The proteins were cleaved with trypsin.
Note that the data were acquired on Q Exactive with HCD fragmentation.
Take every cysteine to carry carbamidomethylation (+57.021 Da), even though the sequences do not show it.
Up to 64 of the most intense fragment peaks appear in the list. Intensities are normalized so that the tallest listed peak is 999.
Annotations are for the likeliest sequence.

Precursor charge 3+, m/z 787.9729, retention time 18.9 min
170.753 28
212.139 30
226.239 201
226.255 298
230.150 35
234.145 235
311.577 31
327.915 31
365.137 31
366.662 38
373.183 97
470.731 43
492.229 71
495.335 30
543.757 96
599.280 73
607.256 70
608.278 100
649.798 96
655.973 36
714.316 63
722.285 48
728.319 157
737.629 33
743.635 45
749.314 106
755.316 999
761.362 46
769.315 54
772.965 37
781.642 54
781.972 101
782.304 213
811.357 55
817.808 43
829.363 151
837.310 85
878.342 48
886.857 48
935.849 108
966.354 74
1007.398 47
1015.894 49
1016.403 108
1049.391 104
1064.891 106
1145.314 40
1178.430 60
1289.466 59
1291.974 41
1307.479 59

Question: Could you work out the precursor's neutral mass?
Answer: The expression (m/z − 1.00728) × 3 evaluates to 2360.897 Da.

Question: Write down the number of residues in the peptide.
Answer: Peptide length = 19 residues.

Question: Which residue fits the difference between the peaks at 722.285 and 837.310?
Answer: The peaks are 115.025 apart, matching aspartate (D) with residue mass 115.027.

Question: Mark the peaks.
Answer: 212.139 -> internal TK-H2O; 230.150 -> internal TK; 234.145 -> y2; 373.183 -> b3; 492.229 -> y4; 543.757 -> b9++; 599.280 -> b5; 607.256 -> y5; 608.278 -> b10++; 649.798 -> b11-H3PO4++; 714.316 -> b12-H3PO4++; 722.285 -> y6; 728.319 -> b6; 755.316 -> parent-H3PO4+++; 781.972 -> parent-H2O+++; 782.304 -> parent-NH3+++; 811.357 -> b7-H2O; 817.808 -> y13++; 829.363 -> b7; 837.310 -> y7; 878.342 -> b14++; 886.857 -> b15-H3PO4++; 935.849 -> b15++; 966.354 -> y8; 1015.894 -> b17-H3PO4++; 1016.403 -> b17-H3PO4++ M+1; 1049.391 -> y9-H3PO4; 1064.891 -> b17++; 1178.430 -> y10-H3PO4; 1307.479 -> y11-H3PO4

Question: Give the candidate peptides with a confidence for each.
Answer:
1. RSEPEETKEET(+79.97)EDDDEESK: high, 99%

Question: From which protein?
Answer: Srp40 C-terminal domain-containing protein (At5g57120, A0A178UMD7), residues 179 to 197 (not unique: other genes encoding it, 3).

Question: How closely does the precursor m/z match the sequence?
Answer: We calculate m/z 787.9745, so the error is -2.0 ppm.

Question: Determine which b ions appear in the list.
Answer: b3, b5, b6, b7, b9, b10, b14, b15 and b17.

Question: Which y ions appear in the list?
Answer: y2, y4, y5, y6, y7, y8 and y13.